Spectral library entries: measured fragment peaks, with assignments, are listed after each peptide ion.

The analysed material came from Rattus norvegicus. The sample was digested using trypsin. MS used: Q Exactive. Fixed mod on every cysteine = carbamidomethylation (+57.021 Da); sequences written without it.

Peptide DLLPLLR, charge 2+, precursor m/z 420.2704
120.08; I=13
121.10; I=2
122.08; I=4
123.08; I=11
137.10; I=3
139.08; I=4
141.10; I=3
149.02; I=4
153.09; I=3
157.09; I=2
158.09; I=3 y1-NH3
169.09; I=2
175.12; I=23 y1
183.11; I=4
183.15; I=7 LP-CO internal
201.12; I=86 a2
211.14; I=8 LP internal
229.12; I=37 b2
233.16; I=3
249.67; I=6 y4++
271.18; I=5 y2-NH3
274.19; I=9
288.20; I=6 y2
324.23; I=3 LLP internal
384.26; I=3 y3-NH3
387.27; I=5
397.26; I=3
401.28; I=8 y3
466.22; I=3
481.31; I=9 y4-NH3
498.34; I=100 y4
499.34; I=19
611.43; I=23 y5
670.28; I=2
755.37; I=2
ID confidence: 95%

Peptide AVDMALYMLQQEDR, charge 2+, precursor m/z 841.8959
120.08; I=28
129.10; I=15
136.08; I=17 imm Y
143.12; I=28 a2
171.11; I=24 b2
175.12; I=47 y1
185.13; I=18 AL internal
201.12; I=14
228.14; I=21
247.07; I=21 DM internal
249.12; I=20
261.16; I=15
268.17; I=31
286.14; I=72 b3
286.18; I=31
290.14; I=16 y2
296.12; I=19
302.15; I=17
318.11; I=37 DMA internal
320.16; I=15
362.21; I=19
387.24; I=16
389.15; I=22
405.25; I=21
415.24; I=28
417.18; I=12 b4
431.19; I=14
433.24; I=28
469.31; I=52
488.22; I=20 b5
518.33; I=14
547.24; I=19 y4
675.31; I=27 y5
788.40; I=44 y6
919.44; I=60 y7
1082.50; I=100 y8
1083.48; I=33
1195.57; I=56 y9
1196.59; I=24
1266.63; I=29 y10
1267.61; I=17
1512.68; I=16 y12
ID confidence: 99%

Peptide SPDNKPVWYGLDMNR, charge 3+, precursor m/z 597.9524
120.08; I=26
129.10; I=31
130.07; I=25
130.09; I=8
136.08; I=64 imm Y
144.08; I=58
147.11; I=17
157.10; I=22 a2
159.09; I=52 imm W
169.13; I=13 PV-CO internal
170.06; I=10
171.09; I=17
175.12; I=20 y1
182.06; I=9
185.09; I=13 b2
197.13; I=11 PV internal
199.18; I=20
205.10; I=10
213.09; I=9 PD internal
227.17; I=8
244.16; I=8
414.16; I=8 b4
420.20; I=40 y3
421.21; I=8
448.74; I=7
535.23; I=37 y4
542.25; I=8 b5
648.31; I=22 y5
705.33; I=100 y6
706.34; I=37
738.39; I=13 b7
868.40; I=44 y7
890.47; I=7
924.47; I=8 b8
1054.47; I=10 y8
1250.61; I=11 y10
ID confidence: 99%